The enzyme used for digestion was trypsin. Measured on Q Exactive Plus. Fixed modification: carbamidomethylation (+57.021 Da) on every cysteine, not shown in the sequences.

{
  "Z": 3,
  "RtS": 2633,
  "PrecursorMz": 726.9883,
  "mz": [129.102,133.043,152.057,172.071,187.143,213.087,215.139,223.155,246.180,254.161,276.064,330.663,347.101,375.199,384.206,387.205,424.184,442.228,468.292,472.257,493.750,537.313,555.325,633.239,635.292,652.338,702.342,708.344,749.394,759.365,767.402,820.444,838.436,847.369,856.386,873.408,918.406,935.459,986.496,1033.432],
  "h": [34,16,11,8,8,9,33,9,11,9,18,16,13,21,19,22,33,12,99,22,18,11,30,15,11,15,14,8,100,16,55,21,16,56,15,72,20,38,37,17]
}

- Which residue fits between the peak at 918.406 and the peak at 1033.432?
  Difference 115.026, in line with aspartate (D) (residue mass 115.027).

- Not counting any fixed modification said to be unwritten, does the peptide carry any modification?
  Modified: yes (phosphorylation on S15).

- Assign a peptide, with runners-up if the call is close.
  #1 KPESPYGNLCDAPDS[+79.9663]PRPV | 0.99

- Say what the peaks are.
  133.04	immonium C(cam)
172.07	int(GN)
213.09	int(PD)
215.14	y2
254.16	int(PR)
276.06	int(CD)
347.10	int(CDA)
375.20	y7-H3PO4 2+
424.18	y7 2+
442.23	b4
468.29	y4
493.75	b9 2+
537.31	y5-H3PO4
633.24	int(PDS[+79.9663]PR)
635.29	y5
652.34	y6-H3PO4
702.34	b6
749.39	y7-H3PO4
759.37	b7
847.37	y7
856.39	b8-NH3
873.41	b8
918.41	y8
935.46	y9-H3PO4
986.50	b9
1033.43	y9